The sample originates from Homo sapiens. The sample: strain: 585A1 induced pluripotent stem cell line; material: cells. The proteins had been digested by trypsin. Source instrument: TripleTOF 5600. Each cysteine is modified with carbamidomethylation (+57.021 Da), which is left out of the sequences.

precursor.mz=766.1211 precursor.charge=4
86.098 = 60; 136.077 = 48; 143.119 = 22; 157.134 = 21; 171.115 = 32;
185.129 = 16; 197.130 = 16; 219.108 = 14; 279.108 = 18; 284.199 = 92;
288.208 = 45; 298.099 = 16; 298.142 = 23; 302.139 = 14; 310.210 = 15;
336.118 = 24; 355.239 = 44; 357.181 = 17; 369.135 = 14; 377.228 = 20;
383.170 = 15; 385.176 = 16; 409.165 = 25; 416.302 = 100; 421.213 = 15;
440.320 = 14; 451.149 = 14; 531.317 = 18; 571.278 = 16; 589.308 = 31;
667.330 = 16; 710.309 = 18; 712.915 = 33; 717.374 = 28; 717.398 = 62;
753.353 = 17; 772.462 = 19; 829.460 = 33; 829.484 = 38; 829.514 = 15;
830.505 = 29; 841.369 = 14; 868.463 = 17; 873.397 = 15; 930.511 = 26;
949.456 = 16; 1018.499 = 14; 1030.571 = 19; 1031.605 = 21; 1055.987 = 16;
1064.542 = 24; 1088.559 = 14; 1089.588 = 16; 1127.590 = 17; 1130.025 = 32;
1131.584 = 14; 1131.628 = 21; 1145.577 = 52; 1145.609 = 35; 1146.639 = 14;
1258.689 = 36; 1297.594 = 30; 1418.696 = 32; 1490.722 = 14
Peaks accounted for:
ion	m/z
y3	416.302
y4	531.317
y6	717.398
y8	930.511
y10	1088.559
y11	1145.577
y12	1258.689
y13	1418.696
y20 2+	1130.025
y23 2+	1297.594
b2	171.115
b3	284.199
b4	355.239
y11-H2O	1127.590
y17-NH3 2+	949.456
y19-NH3 2+	1055.987
a2	143.119
internal LA-CO	157.134
internal LA	185.129
internal CH	298.099
internal ALGD	357.181
internal CHA	369.135
imm. L/I	86.098
imm. Y	136.077
Candidate: GLLALGDYMNVQCHACIGGTNVGEDIRK
Confidence: 90%
Also possible: none found
Elemental formula: C128H209N39O42S3 | Monoisotopic mass: 3060.4579 Da | Precursor error: -0.9 ppm | Explained intensity: 50% | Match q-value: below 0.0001 | Protein: Eukaryotic initiation factor 4A-III (EIF4A3, P38919) | Location: 125-152 | Protein's organism: Homo sapiens | Precursor neutral mass: 3060.455 Da | Order not shown by the fragments: G1-L2, G6-Y8, M9-A15, G19-T20, N21-V22, G23-E24, I26-K28